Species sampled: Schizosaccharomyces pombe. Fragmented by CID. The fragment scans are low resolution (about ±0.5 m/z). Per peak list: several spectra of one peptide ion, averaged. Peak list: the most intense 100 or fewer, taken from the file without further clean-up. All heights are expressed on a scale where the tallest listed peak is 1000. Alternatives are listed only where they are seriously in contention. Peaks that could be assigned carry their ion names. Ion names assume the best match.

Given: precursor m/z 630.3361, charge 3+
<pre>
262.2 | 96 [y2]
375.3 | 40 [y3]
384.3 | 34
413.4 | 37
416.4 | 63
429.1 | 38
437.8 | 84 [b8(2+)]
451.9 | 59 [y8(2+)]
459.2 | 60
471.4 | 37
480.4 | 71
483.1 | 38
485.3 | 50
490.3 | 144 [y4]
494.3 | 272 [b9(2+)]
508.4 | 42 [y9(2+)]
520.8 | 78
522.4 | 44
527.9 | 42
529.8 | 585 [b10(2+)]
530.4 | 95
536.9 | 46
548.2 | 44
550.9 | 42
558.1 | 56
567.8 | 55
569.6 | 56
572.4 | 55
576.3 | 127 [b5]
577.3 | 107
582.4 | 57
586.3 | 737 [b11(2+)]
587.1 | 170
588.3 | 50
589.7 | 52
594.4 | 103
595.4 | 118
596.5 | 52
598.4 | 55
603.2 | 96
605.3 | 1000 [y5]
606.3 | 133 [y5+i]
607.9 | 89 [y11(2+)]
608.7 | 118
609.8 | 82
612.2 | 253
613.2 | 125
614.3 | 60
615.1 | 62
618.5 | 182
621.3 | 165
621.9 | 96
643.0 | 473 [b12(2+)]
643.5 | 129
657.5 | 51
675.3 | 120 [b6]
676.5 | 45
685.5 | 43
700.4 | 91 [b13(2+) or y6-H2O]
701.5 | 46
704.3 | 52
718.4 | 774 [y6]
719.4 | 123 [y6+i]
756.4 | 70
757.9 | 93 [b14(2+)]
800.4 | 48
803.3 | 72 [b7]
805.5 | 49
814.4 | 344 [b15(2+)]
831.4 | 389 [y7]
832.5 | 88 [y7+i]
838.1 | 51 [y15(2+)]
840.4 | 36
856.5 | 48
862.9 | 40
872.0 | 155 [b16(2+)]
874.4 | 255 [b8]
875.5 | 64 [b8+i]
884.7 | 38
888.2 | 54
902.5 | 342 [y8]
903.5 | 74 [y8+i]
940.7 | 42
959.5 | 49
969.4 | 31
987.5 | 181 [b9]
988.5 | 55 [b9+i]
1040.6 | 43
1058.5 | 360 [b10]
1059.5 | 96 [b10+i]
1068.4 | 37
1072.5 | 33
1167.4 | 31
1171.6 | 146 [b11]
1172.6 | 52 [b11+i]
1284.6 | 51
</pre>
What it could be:
* VDTM(ox)IVQAIALLDDLDK (99%)
Formula: C82H141N19O29S
Share of listed intensity explained: 65%
Cleavages seen: 13 of 16
Source protein: Nucleolar protein 58 (nop58, Q9P7S7)